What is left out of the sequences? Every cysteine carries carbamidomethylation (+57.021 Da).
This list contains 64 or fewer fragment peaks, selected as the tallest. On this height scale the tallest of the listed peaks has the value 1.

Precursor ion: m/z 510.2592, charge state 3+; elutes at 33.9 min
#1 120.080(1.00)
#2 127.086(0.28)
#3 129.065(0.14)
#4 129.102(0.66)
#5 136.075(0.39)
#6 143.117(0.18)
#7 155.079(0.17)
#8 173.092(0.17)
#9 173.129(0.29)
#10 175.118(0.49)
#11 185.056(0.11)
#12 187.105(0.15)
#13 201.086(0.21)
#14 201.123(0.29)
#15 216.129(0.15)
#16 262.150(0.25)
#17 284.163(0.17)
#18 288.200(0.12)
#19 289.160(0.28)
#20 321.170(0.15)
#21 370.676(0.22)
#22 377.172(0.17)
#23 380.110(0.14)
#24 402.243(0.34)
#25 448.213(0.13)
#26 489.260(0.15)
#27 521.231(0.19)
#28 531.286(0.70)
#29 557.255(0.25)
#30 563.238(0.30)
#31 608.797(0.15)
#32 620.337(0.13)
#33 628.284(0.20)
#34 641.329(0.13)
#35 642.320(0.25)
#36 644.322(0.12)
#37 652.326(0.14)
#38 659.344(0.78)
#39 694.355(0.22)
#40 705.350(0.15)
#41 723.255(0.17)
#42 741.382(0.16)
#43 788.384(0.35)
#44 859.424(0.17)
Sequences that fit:
  GPTTAELAEQELNR (0.99)
Modifications: none
Molecular formula: C63H105N19O25
Theoretical neutral mass: 1527.7529 Da
Precursor error: +1.9 ppm
Share of listed intensity explained: 44%
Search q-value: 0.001
Taxon: Caenorhabditis elegans
Residues whose order the peaks leave open: G1-P2, T3-E6
Fragment matches: {"127.086": "a2", "155.079": "b2", "173.092": "int. TA", "175.118": "y1", "201.086": "int. AE", "289.160": "y2", "321.170": "y5-H2O++", "402.243": "y3", "531.286": "y4", "557.255": "b6", "641.329": "y5-H2O", "642.320": "y5-NH3", "652.326": "b7-H2O", "659.344": "y5", "741.382": "b8", "788.384": "y6", "859.424": "y7"}

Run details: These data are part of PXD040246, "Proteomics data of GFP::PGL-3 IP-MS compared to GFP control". Organism of origin: Caenorhabditis elegans. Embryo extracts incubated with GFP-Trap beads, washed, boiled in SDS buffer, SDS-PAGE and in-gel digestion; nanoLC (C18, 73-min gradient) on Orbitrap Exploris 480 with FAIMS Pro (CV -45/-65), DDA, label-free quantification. Recorded for this sample: material: embryos; treatment: heat stress (26 °C); extract: GFP-Trap immunoprecipitation. Protease for the digest: trypsin. Data were collected with HCD fragmentation on Orbitrap Exploris 480.